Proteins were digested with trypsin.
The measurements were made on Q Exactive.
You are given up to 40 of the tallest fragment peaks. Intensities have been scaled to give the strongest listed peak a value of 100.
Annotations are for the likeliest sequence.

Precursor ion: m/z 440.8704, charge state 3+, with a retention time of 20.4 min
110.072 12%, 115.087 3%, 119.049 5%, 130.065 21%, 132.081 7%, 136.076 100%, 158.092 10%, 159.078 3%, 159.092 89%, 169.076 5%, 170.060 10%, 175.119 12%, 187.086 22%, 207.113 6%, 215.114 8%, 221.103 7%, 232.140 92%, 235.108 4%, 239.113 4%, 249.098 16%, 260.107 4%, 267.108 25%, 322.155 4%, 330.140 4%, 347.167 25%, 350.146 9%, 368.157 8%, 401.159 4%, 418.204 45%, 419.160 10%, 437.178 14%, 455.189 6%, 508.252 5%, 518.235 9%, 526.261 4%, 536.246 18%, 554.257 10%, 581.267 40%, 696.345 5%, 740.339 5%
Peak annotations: immonium H = 110.072; immonium Y = 136.076; y1-17 = 158.092; immonium W = 159.092; y1 = 175.119; internal YA-28 = 207.113; y2-17 = 215.114; y2 = 232.140; internal YA = 235.108; a2 = 239.113; b2-18 = 249.098; b2 = 267.108; y3-17 = 330.140; y3 = 347.167; b3-18 = 350.146; b3 = 368.157; y4 = 418.204; b4-18 = 437.178; b4 = 455.189; a5 = 526.261; b5-18 = 536.246; b5 = 554.257; y5 = 581.267; b6 = 740.339
Proposed sequence: EHTSVWYADGR
Confidence in the match: 0.99
PTMs: none; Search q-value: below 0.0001; Neutral mass: 1319.589 Da; Order not fixed by the main ion series: E1-H2